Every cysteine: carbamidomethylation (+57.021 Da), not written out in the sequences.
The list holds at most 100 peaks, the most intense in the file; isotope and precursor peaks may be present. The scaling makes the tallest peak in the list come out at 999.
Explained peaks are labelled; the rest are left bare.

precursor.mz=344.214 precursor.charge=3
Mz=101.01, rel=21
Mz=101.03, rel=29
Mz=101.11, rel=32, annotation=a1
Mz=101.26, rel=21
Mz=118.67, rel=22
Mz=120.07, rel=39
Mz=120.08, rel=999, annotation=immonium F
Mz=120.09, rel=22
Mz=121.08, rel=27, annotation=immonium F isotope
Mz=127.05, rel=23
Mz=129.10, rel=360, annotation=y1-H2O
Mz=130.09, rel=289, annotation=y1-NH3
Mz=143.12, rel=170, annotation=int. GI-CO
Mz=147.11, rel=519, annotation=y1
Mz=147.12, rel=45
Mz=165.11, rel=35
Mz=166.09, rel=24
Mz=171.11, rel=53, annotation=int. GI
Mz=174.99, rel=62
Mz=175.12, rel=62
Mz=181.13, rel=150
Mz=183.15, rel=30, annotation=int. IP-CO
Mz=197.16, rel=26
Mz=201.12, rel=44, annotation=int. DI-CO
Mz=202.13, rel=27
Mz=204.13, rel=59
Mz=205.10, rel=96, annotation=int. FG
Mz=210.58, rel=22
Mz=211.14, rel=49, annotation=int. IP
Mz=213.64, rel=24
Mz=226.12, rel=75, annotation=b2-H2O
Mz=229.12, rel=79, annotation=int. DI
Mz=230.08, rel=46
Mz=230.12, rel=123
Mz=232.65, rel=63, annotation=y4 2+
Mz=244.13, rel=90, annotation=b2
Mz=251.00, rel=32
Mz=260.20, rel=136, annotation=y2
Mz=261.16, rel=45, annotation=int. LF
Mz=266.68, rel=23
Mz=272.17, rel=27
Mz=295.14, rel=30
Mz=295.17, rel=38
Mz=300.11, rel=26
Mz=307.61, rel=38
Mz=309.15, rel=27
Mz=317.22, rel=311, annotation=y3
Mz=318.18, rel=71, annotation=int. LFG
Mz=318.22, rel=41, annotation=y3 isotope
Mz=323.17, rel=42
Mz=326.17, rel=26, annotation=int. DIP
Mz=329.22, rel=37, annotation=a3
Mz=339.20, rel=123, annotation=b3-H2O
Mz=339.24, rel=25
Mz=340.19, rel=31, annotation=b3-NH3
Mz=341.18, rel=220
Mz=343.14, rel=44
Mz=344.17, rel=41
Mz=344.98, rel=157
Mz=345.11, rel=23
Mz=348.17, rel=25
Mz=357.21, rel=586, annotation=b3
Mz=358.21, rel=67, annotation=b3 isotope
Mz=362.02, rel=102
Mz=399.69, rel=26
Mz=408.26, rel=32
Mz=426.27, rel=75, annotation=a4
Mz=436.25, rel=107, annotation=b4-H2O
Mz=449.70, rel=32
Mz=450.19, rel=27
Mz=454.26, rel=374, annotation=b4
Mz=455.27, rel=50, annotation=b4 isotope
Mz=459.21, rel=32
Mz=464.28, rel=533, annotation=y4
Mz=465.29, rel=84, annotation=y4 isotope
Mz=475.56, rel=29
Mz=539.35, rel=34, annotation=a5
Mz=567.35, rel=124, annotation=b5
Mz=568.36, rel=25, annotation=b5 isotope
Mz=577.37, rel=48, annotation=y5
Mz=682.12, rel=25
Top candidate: KDIPLFGIK (prob. 99%)
Chemical formula: C50H83N11O12
Monoisotopic mass: 1029.6223 Da
Explained intensity: 75%
Cleavages seen: 7 of 8
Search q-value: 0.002
Protein's organism: Marchantia polymorpha
Neutral mass: 1029.620 Da
Specificity: one end was not made by the enzyme

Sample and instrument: The sample comes from Marchantia polymorpha. Recorded for this sample: run type: fraction series; material: thallus with rhizoids; pooled conditions: Tak-1, Tak-2, Mpfer-1, Mpmri-1; extract: strong cation exchange fractionation; fraction: SCX fraction 8. Protein digestion was performed with trypsin. Fragment spectra were generated by HCD and measured on Q Exactive Plus.